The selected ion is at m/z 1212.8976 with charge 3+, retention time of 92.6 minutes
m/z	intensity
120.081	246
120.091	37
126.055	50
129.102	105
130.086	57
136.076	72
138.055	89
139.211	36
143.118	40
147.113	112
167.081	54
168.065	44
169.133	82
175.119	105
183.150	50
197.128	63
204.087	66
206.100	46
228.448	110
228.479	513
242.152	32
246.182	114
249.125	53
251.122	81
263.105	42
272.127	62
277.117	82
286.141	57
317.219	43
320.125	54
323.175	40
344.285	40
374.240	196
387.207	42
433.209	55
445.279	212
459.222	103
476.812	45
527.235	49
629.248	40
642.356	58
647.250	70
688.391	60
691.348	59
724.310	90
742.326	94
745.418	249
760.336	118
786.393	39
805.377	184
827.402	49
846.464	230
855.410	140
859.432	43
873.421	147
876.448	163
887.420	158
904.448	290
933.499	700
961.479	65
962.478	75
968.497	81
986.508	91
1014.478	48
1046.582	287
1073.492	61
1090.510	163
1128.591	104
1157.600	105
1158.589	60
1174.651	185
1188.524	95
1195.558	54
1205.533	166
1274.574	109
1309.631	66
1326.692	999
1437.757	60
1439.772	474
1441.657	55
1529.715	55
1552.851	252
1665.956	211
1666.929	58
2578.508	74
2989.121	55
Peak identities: {"y1": 147.11, "y2": 246.18, "y3": 317.22, "y4": 374.24, "y5": 445.28, "y8": 688.39, "y9": 745.42, "y10": 846.46, "y11": 933.50, "y12": 1046.58, "y13": 1174.65, "b6": 805.38, "b7": 904.45, "b8": 961.48, "b9": 1090.51, "b10": 1205.53, "y1-18": 129.10, "y1-17": 130.09, "y13-17": 1157.60, "b4-17": 527.24, "b7-17": 887.42, "b9-17": 1073.49, "b10-17": 1188.52, "a7": 876.45, "int. VGE": 286.14, "int. FDG": 320.13, "int. FDGL": 433.21, "int. PVFD": 459.22, "imm(F)": 120.08, "b8+i": 962.48}
Putative peptide: QMQRFNVGEDCPVFDGLFEFCQLSTGGSVAGAVK (90%)
Modified residues: none
Theoretical neutral mass: 3635.6847 Da
Mass error: -3.8 ppm
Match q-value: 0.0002
Protein's organism: Homo sapiens
Neutral mass: 3635.671 Da
Order taken from the database: Q1-N6, C11-C21, G27-V29

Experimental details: Sample organism: Homo sapiens. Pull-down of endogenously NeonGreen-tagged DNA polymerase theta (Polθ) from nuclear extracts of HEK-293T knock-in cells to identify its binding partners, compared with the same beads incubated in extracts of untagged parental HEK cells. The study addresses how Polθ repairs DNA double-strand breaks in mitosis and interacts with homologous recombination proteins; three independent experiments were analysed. Sample details: strain: HEK-293T; material: nuclear extract; extract: mNeonGreen-Trap immunoprecipitation. The proteins underwent trypsin digestion. Fragmentation was carried out by HCD, with Orbitrap Exploris 480 as the instrument.